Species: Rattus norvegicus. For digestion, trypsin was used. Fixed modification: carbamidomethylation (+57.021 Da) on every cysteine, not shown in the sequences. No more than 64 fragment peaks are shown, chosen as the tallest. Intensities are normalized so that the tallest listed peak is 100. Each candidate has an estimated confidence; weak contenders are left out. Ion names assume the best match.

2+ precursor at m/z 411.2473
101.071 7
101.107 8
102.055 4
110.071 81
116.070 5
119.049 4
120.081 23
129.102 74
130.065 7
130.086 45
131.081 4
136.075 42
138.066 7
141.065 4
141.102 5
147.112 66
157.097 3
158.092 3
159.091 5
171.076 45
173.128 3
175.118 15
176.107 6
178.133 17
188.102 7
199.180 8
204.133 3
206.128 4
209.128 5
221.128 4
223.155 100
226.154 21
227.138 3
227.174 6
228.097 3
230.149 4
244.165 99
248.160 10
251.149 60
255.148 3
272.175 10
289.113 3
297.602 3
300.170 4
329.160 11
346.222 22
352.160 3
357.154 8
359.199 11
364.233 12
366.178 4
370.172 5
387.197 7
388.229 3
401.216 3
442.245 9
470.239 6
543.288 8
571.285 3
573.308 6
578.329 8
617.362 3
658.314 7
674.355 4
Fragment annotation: y1+ (147.112), y2+ (244.165), b2+ (251.149), b3+ (364.233), b5+ (578.329), y1-H2O+ (129.102), y1-NH3+ (130.086), y2-H2O+ (226.154), y2-NH3+ (227.138), b3-H2O+ (346.222), a2+ (223.155), int II-CO (199.180), int II (227.174), K immonium (101.107), H immonium (110.071)
Rank 1: HIIVDPK, 95%
Modifications: none
Chemical formula: C38H64N10O10
Precursor error: -0.8 ppm
Share of listed intensity explained: 62%
Measured neutral mass: 820.480 Da